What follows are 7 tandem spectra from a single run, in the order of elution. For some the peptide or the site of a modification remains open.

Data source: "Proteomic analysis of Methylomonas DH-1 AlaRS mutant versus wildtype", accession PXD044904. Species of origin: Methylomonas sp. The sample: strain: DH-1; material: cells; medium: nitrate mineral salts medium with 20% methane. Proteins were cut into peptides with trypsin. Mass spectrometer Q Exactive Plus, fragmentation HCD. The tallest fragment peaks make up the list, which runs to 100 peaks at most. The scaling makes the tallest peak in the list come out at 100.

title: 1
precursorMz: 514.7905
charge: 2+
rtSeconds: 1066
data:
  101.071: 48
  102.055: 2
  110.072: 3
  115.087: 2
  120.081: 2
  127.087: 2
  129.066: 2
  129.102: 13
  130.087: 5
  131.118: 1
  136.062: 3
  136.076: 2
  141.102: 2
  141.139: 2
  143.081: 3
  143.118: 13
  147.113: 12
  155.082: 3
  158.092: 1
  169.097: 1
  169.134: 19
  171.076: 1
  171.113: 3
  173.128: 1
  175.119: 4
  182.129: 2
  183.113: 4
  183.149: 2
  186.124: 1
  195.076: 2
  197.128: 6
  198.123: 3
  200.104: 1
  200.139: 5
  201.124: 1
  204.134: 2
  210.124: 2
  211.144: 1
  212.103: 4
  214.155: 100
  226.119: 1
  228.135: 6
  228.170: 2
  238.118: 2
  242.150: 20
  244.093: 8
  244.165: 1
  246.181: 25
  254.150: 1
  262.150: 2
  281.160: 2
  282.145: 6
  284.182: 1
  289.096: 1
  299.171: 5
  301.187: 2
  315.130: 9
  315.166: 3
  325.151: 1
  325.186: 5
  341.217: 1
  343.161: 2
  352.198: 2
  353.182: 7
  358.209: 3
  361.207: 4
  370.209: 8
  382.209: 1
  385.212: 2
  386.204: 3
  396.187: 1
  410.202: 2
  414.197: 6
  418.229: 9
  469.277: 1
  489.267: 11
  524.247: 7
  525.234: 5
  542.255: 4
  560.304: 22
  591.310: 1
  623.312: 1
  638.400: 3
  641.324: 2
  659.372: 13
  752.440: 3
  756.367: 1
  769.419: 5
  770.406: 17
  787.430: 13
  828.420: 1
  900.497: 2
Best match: [+57.0215]-AIQVAAGDVK (0.70) or another sequence or form (0.30)
Fragment ions: 147.11 y1 +K, 246.18 y2 +V, 361.21 y3 +D, 418.23 y4 +G, 489.27 y5 +A, 560.30 y6 +A, 659.37 y7 +V, 787.43 y8 +Q, 129.07 b1 +[+57.0215]-A, 242.15 b2 +I, 370.21 b3 +Q, 469.28 b4 +V, 129.10 y1-H2O, 130.09 y1-NH3, 228.17 y2-H2O, 769.42 y8-H2O, 770.41 y8-NH3, 385.21 y8-H2O(2+), 352.20 b3-H2O, 353.18 b3-NH3, 101.07 a1, 214.16 a2, 115.09 int AA-CO, 143.08 int AA, 143.12 int VA-CO, 171.11 int VA, 200.10 int AAG, 200.14 int QV-CO, 228.14 int QV, 244.09 int AGD, 299.17 int QVA, 315.13 int AAGD, 341.22 int IQV, 343.16 int AGDV

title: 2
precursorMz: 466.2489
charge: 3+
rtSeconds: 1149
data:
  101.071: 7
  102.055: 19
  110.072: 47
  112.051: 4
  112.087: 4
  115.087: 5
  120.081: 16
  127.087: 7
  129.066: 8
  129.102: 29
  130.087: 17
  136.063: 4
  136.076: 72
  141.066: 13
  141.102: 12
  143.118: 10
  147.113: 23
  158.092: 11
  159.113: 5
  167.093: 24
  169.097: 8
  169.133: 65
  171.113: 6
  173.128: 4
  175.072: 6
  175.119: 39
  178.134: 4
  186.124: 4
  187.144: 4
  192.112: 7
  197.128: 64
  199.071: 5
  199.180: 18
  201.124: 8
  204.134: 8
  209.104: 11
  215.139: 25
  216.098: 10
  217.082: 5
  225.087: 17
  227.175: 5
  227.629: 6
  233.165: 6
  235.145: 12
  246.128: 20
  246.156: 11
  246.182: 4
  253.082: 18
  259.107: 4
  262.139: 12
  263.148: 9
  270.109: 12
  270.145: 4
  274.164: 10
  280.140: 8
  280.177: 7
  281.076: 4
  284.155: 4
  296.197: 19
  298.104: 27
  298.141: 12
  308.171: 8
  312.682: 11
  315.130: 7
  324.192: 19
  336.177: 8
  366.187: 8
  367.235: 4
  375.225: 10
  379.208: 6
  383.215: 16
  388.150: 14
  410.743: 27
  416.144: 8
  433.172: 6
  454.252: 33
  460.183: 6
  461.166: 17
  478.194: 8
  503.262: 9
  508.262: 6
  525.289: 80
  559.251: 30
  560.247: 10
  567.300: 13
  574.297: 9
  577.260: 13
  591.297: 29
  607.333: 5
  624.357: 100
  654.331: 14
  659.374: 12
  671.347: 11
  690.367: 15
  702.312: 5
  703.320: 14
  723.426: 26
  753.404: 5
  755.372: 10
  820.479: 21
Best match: QE[+57.0215]YVPVVAAHAR (0.50) or [+57.0215]-QEYVPVVAAHAR (0.25) or another sequence or form (0.25)
Fragment ions (best match): 175.12 y1 +R, 246.16 y2 +A, 383.22 y3 +H, 192.11 y3(2+), 454.25 y4 +A, 227.63 y4(2+), 525.29 y5 +A, 263.15 y5(2+), 624.36 y6 +V, 312.68 y6(2+), 723.43 y7 +V, 820.48 y8 +P, 410.74 y8(2+), 315.13 b2 +QE[+57.0215], 478.19 b3 +Y, 577.26 b4 +V, 158.09 y1-NH3, 366.19 y3-NH3, 508.26 y5-NH3, 607.33 y6-NH3, 298.10 b2-NH3, 460.18 b3-H2O, 461.17 b3-NH3, 559.25 b4-H2O, 755.37 b6-H2O, 101.07 a1, 143.12 int VA-CO, 169.13 int VP-CO, 171.11 int VA, 197.13 int VP, 209.10 int AH, 280.14 int AAH, 296.20 int VPV, 367.24 int PVVA, 379.21 int VAAH, 110.07 immonium H, 112.09 immonium R-NH3, 136.08 immonium Y

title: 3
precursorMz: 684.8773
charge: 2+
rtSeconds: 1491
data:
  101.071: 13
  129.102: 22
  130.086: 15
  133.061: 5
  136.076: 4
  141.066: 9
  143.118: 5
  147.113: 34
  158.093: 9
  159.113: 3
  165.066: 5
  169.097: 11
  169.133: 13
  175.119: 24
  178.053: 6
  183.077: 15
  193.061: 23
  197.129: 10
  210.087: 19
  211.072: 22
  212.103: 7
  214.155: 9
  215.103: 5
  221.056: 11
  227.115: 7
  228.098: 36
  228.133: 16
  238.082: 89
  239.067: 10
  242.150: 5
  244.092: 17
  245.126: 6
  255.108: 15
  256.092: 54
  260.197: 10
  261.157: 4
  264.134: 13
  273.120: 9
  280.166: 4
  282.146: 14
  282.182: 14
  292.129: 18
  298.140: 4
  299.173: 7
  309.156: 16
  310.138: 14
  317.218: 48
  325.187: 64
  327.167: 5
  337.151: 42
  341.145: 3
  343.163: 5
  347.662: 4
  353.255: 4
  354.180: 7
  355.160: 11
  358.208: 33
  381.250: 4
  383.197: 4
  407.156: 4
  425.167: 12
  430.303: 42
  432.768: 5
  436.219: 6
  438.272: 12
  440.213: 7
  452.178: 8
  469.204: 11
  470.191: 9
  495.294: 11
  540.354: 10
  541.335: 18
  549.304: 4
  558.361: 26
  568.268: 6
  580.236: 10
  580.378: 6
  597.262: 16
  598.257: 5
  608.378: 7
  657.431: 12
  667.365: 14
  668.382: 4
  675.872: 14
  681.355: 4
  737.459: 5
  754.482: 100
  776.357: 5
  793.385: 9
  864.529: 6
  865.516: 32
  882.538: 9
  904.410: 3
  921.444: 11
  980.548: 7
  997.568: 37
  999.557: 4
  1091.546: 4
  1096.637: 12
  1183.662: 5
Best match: [+57.0215]-QSVDQPVQIGLK (0.60) or another sequence or form (0.40)
Fragment ions: 147.11 y1 +K, 260.20 y2 +L, 317.22 y3 +G, 430.30 y4 +I, 558.36 y5 +Q, 657.43 y6 +V, 754.48 y7 +P, 882.54 y8 +Q, 997.57 y9 +D, 1096.64 y10 +V, 1183.66 y11 +S, 273.12 b2 +[+57.0215]-QS, 129.10 y1-H2O, 130.09 y1-NH3, 541.34 y5-NH3, 737.46 y7-NH3, 865.52 y8-NH3, 980.55 y9-NH3, 255.11 b2-H2O, 256.09 b2-NH3, 354.18 b3-H2O, 355.16 b3-NH3, 469.20 b4-H2O, 470.19 b4-NH3, 597.26 b5-H2O, 793.39 b7-H2O, 921.44 b8-H2O, 1091.55 b10-H2O, 158.09 a1, 245.13 a2, 675.87 precursor-H2O(2+), 169.13 int PV-CO, 197.13 int PV, 214.16 int QI-CO, 215.10 int VD, 228.13 int VQ, 242.15 int QI, 244.09 int DQ, 299.17 int QIG, 325.19 int QPV, 341.15 int DQP, 343.16 int VDQ, 438.27 int PVQI, 440.21 int VDQP, 495.29 int PVQIG, 608.38 int PVQIGL, 101.07 immonium Q

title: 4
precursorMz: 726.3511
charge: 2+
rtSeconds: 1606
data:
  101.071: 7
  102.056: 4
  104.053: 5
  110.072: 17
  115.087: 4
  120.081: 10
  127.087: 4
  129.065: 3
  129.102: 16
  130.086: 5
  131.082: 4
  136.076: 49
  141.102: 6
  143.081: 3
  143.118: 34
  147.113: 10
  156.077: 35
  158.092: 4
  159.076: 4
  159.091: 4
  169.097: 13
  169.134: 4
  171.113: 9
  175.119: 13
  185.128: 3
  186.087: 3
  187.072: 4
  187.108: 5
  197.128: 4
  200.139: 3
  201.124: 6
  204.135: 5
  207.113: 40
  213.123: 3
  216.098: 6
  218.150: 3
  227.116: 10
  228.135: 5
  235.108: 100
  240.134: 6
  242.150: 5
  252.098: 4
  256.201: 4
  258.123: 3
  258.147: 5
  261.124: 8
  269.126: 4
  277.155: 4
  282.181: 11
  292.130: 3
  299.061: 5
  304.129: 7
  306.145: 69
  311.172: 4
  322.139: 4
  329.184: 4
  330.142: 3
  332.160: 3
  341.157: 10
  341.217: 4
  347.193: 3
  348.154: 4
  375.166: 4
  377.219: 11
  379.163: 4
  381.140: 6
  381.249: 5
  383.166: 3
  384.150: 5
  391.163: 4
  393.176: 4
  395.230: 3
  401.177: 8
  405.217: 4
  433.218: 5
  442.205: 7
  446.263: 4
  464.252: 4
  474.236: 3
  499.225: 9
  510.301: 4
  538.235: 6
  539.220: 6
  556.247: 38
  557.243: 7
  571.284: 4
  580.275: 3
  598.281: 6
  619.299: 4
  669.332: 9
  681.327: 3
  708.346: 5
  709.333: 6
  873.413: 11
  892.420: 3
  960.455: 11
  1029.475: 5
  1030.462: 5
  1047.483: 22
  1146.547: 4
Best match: YAAVSSFGIGGTNAH (0.99)
Monoisotopic mass: 1450.6841 Da
Fragment ions: 156.08 y1 +H, 227.12 y2 +A, 341.16 y3 +N, 442.21 y4 +T, 499.23 y5 +G, 556.25 y6 +G, 669.33 y7 +I, 873.41 y9 +FG, 960.46 y10 +S, 1047.48 y11 +S, 1146.55 y12 +V, 235.11 b2 +YA, 306.15 b3 +A, 405.22 b4 +V, 538.24 y6-H2O, 539.22 y6-NH3, 709.33 y8-NH3, 1029.48 y11-H2O, 1030.46 y11-NH3, 474.24 b5-H2O, 207.11 a2, 377.22 a4, 115.09 int AA-CO, 131.08 int GT-CO, 143.08 int AA, 143.12 int AV-CO, 158.09 int NA-CO, 159.08 int GT, 169.10 int VS-H2O, 171.11 int AV, 186.09 int NA, 187.11 int VS, 216.10 int TN, 228.14 int GIG, 240.13 int AVS-H2O, 242.15 int AAV, 258.15 int AVS, 292.13 int SFG, 304.13 int SSF-H2O, 322.14 int SSF, 329.18 int AAVS, 330.14 int GGTN, 379.16 int SSFG, 110.07 immonium H, 120.08 immonium F, 136.08 immonium Y

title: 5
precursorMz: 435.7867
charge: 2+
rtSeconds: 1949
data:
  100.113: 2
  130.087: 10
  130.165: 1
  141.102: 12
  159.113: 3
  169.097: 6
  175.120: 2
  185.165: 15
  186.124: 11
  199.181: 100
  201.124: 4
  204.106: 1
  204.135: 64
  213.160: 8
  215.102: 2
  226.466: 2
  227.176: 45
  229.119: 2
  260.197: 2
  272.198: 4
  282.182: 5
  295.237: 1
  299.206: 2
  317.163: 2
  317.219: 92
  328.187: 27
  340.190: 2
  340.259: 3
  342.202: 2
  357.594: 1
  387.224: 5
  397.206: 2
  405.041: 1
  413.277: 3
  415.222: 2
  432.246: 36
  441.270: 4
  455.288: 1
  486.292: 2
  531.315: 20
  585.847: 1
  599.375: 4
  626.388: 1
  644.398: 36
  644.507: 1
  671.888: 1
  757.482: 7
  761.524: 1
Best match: LLLVDLK[+57.0215] (0.75) or another sequence or form (0.25)
Fragment ions: 204.14 y1 +K[+57.0215], 317.22 y2 +L, 432.25 y3 +D, 531.32 y4 +V, 644.40 y5 +L, 757.48 y6 +L, 227.18 b2 +LL, 340.26 b3 +L, 186.12 y1-H2O, 299.21 y2-H2O, 415.22 y3-NH3, 626.39 y5-H2O, 199.18 a2, 185.17 int LV-CO, 201.12 int DL-CO, 213.16 int LV, 215.10 int VD, 229.12 int DL, 328.19 int LVD, 441.27 int LLVD

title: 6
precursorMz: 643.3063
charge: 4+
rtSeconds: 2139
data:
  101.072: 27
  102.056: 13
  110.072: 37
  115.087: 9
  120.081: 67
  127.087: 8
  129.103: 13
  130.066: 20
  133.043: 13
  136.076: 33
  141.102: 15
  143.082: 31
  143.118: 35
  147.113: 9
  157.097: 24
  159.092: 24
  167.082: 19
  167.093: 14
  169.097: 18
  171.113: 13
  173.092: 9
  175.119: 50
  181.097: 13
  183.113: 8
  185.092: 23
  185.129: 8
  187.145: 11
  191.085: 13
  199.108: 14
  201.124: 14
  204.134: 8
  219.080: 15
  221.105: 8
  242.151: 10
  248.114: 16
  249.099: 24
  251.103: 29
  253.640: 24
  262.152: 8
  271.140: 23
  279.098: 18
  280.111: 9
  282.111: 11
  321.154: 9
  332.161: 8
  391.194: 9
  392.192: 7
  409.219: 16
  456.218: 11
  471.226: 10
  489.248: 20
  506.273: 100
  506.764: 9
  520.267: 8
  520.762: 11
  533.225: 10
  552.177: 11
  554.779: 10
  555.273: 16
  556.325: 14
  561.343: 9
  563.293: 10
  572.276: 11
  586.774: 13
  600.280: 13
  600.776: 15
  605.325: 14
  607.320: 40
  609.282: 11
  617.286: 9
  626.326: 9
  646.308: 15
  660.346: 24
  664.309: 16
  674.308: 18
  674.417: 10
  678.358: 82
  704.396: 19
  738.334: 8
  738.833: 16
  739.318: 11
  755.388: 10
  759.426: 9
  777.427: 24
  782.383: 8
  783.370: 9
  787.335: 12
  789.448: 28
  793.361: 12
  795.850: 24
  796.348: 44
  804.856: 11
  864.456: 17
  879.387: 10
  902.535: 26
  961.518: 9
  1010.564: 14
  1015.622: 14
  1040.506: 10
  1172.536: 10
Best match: QHFHLHTGVC[+57.0215]FEDPSVATPAYR picked at isotope +1 (0.90)
Monoisotopic mass: 2568.1968 Da
Fragment ions: 175.12 y1 +R, 409.22 y3 +AY, 506.27 y4 +P, 253.64 y4(2+), 607.32 y5 +T, 678.36 y6 +A, 777.43 y7 +V, 864.46 y8 +S, 961.52 y9 +P, 609.28 b10(2+), 804.86 b13(2+) +FED, 321.15 y2-NH3, 392.19 y3-NH3, 489.25 y4-NH3, 660.35 y6-H2O, 248.11 b2-H2O, 249.10 b2-NH3, 533.23 b4-NH3, 646.31 b5-NH3, 782.38 b6-H2O, 783.37 b6-NH3, 471.23 b8-NH3(2+), 1040.51 b9-NH3, 520.27 b9-H2O(2+), 520.76 b9-NH3(2+), 600.28 b10-H2O(2+), 600.78 b10-NH3(2+), 674.31 b11-NH3(2+), 738.33 b12-H2O(2+), 738.83 b12-NH3(2+), 795.85 b13-H2O(2+), 796.35 b13-NH3(2+), 101.07 a1, 129.10 int GV-CO, 141.10 int PA-CO, 143.12 int VA-CO, 157.10 int GV, 167.08 int PS-H2O, 169.10 int PA, 171.11 int VA, 173.09 int AT, 181.10 int TP-H2O, 185.09 int PS, 199.11 int TP, 332.16 int PAY, 552.18 int C[+57.0215]FED, 102.06 immonium E, 110.07 immonium H, 120.08 immonium F, 133.04 immonium C(cam), 136.08 immonium Y

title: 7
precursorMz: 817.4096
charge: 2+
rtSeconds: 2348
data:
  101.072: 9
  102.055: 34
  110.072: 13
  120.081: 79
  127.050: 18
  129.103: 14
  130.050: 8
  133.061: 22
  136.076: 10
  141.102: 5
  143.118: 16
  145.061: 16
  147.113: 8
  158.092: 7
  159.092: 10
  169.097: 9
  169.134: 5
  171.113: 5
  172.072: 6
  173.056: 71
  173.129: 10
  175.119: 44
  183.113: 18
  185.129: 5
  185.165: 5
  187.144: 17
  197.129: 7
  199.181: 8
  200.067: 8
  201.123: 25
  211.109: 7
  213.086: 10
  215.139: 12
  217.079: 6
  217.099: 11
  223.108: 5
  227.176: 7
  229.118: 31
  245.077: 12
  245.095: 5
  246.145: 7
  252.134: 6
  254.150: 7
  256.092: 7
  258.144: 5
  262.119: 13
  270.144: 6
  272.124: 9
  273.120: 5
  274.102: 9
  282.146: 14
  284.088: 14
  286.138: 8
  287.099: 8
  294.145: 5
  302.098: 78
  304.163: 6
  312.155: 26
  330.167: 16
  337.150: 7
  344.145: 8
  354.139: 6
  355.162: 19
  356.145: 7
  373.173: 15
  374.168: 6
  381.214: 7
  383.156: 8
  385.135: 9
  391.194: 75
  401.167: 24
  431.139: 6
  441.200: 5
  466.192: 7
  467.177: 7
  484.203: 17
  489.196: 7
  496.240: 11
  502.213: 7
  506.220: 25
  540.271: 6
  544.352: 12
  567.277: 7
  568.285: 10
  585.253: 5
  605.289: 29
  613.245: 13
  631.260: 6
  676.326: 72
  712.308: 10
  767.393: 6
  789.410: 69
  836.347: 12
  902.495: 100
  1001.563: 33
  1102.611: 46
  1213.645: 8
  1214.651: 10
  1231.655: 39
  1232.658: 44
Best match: GDEVETVILAVDSER picked at isotope +2 (0.99)
Monoisotopic mass: 1630.8050 Da
Fragment ions: 175.12 y1 +R, 304.16 y2 +E, 391.19 y3 +S, 506.22 y4 +D, 605.29 y5 +V, 676.33 y6 +A, 789.41 y7 +L, 902.50 y8 +I, 1001.56 y9 +V, 1102.61 y10 +T, 1231.66 y11 +E, 173.06 b2 +GD, 302.10 b3 +E, 401.17 b4 +V, 631.26 b6 +ET, 158.09 y1-NH3, 374.17 y3-NH3, 489.20 y4-NH3, 1213.65 y11-H2O, 284.09 b3-H2O, 383.16 b4-H2O, 613.25 b6-H2O, 145.06 a2, 274.10 a3, 373.17 a4, 143.12 int AV-CO, 171.11 int AV, 173.13 int TV-CO, 183.11 int TV-H2O, 185.13 int LA, 199.18 int IL-CO, 201.12 int TV, 211.11 int EV-H2O, 227.18 int IL, 229.12 int EV, 245.08 int DE, 286.14 int AVD, 312.16 int VET-H2O, 330.17 int VET, 344.15 int DEV, 102.06 immonium E, 1214.65 y11-H2O M+1, 1232.66 y11 M+1